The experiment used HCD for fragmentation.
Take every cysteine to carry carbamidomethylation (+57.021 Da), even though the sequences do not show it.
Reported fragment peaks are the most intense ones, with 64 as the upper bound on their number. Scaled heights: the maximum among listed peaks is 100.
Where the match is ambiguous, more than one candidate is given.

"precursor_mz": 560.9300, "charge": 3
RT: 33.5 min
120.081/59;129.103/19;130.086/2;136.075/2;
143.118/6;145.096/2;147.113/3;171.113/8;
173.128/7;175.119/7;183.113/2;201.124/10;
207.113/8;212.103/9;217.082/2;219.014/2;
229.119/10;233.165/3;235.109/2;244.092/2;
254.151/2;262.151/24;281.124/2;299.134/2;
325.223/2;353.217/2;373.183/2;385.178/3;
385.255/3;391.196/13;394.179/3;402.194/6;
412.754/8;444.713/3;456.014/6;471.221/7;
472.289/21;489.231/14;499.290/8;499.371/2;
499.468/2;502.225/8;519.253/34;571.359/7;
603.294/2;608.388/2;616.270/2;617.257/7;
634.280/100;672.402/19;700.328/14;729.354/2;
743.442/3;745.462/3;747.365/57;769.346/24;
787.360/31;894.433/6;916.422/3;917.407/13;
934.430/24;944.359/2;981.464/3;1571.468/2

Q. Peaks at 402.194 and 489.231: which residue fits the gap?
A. The separation is 87.037, consistent with serine (S) at residue mass 87.032.

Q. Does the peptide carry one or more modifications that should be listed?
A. Modifications to report: none.

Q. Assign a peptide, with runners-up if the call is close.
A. KGSESPNSFLDQESR (prob. 90%)

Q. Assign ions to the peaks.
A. F immonium at 120.081, y1 at 175.119, LD-CO internal at 201.124, SF-CO internal at 207.113, PN internal at 212.103, SE internal at 217.082, LD internal at 229.119, SF internal at 235.109, DQ internal at 244.092, y2 at 262.151, SPN-H2O internal at 281.124, SPN internal at 299.134, y3-H2O at 373.183, y3 at 391.196, b8(2+) at 394.179, b4 at 402.194, b5-H2O at 471.221, b5 at 489.231, y4-NH3 at 502.225, y4 at 519.253, y5-H2O at 616.270, y5-NH3 at 617.257, y5 at 634.280, b7 at 700.328, y6-H2O at 729.354, y6 at 747.365, b8-H2O at 769.346, b8 at 787.360, y7 at 894.433, b9-H2O at 916.422, b9-NH3 at 917.407, b9 at 934.430, y8 at 981.464

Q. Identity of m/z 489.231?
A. That peak, m/z 489.231, is b5: the first 5 residues (KGSES), charge 1+.